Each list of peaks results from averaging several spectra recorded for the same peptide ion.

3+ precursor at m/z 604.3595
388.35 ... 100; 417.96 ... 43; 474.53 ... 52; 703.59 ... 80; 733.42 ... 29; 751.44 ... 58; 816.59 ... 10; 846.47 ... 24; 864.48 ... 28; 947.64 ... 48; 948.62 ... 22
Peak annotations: 388.35: y2 | 417.96: y5²⁺ | 474.53: y6²⁺ | 703.59: b10-H2O²⁺ | 733.42: b5-H2O | 751.44: b5 | 816.59: y5-H2O | 846.47: b6-H2O | 864.48: b6 | 947.64: y6 | 948.62: y6 13C
Rank 1: (+144.10)-YDLNTIISSK(+144.10)PK(+144.10)
Estimated probability: 90%
Mods: an iTRAQ 4-plex tag on the N-terminus, an iTRAQ 4-plex tag on K10 and an iTRAQ 4-plex tag on K12
Calculated monoisotopic mass: 1810.0566 Da
Bonds covered: 4 of 11
Source protein: Oxygen-evolving enhancer protein 3-1, chloroplastic (PSBQ1, Q9XFT3)
Taxon: Arabidopsis thaliana

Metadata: Sample origin: Arabidopsis thaliana. Which fragmentation method? CID. Fragments were measured at unit resolution, so match them within 0.5 m/z.